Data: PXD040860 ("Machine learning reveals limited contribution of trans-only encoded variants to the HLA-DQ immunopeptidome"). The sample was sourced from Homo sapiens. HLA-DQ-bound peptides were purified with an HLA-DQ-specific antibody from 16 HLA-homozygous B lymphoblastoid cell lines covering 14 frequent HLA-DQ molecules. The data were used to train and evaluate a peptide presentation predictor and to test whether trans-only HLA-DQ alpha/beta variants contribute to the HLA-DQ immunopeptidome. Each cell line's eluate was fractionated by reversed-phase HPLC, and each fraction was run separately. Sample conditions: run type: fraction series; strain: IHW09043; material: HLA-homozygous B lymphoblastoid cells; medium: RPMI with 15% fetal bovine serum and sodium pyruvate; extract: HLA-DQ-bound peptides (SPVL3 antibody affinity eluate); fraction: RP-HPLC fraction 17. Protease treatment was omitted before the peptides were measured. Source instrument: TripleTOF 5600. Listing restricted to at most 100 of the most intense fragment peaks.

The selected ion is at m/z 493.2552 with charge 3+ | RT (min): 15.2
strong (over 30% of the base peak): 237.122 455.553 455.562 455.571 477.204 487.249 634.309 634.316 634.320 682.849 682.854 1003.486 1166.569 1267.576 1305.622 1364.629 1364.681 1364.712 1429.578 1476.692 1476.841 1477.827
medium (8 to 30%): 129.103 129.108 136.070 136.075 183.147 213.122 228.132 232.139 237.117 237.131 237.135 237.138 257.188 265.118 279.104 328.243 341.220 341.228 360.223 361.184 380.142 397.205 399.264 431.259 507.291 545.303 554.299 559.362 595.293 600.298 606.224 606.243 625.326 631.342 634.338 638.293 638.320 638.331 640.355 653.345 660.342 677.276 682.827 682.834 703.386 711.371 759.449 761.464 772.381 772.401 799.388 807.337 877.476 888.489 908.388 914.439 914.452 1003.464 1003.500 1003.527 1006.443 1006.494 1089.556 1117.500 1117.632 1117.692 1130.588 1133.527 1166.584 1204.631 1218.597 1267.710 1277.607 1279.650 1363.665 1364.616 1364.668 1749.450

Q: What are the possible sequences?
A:
1. LPTYDEAEKAKAAA (prob. 99%)

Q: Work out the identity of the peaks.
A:
y4 360.223
y5 431.259
y6 559.362
y9 888.489
y10 1003.500
y11 1166.569
y12^2 634.309
y13 1364.668
y13^2 682.834
y13^3 455.562
a2 183.147
p-H2O^3 487.249
immonium Y 136.075